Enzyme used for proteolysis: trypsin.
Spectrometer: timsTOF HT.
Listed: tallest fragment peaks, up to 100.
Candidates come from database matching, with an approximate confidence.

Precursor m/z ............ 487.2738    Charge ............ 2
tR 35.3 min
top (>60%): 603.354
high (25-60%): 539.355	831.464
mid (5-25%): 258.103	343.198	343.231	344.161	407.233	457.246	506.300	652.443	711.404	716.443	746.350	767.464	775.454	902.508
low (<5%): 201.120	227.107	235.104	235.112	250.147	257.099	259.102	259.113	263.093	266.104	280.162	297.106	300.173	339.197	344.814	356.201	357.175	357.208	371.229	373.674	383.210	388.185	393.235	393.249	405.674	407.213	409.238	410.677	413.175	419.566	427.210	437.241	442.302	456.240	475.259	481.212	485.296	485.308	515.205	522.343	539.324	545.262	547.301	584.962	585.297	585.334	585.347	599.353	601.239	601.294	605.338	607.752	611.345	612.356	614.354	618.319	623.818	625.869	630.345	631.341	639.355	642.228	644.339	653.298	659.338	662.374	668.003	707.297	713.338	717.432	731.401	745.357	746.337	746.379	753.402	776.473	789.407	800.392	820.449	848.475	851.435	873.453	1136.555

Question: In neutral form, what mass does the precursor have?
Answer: In daltons, 972.533, from (m/z − 1.00728) × 2.

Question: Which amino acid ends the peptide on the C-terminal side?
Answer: It is lysine (K).

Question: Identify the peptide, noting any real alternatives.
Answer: {"AADIPVM[Oxidation]LK": 0.99}

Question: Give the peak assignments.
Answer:
- 343.231: y3-CH4SO
- 407.233: y3
- 442.302: y4-CH4SO
- 457.246: internal IPVM[Oxidation]
- 506.300: y4
- 539.355: y5-CH4SO
- 603.354: y5
- 652.443: y6-CH4SO
- 716.443: y6
- 767.464: y7-CH4SO
- 831.464: y7
- 902.508: y8

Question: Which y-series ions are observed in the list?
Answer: y3, y4, y5, y6, y7 and y8.